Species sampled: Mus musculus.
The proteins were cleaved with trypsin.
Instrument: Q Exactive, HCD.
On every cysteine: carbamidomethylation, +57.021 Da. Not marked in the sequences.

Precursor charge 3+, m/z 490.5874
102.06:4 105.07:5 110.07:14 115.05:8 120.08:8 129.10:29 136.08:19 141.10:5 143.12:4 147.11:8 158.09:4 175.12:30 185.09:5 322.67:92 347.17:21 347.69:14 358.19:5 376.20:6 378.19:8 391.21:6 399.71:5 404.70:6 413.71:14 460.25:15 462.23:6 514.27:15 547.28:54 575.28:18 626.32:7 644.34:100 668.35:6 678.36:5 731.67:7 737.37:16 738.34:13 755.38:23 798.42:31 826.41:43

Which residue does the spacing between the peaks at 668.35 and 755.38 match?
The spacing comes out at 87.03. That corresponds to serine (S), residue mass 87.03.

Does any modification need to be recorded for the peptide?
Yes, it has a diglycine remnant of ubiquitin on K1.

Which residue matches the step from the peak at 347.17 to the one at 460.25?
A gap of 113.08 fits leucine or isoleucine (L/I), residue mass 113.08.

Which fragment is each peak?
175.12 -> y(1)+, 347.17 -> y(3)+, 460.25 -> y(4)+, 547.28 -> y(5)+, 644.34 -> y(6)+, 322.67 -> y(6)++, 358.19 -> y(7)++, 514.27 -> b(3)+, 668.35 -> b(5)+, 755.38 -> b(6)+, 378.19 -> b(6)++, 826.41 -> b(7)+, 413.71 -> b(7)++, 462.23 -> b(8)++, 158.09 -> y(1)-NH3+, 737.37 -> b(6)-H2O+, 404.70 -> b(7)-H2O++, 798.42 -> a(7)+, 185.09 -> int. PS

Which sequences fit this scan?
K[GG]RDPGSAPSLGDR (confidence 99%)

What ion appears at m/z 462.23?
That's b(8)++ at m/z 462.23, in other words the first 8 residues (KRDPGSAP), charge 2+.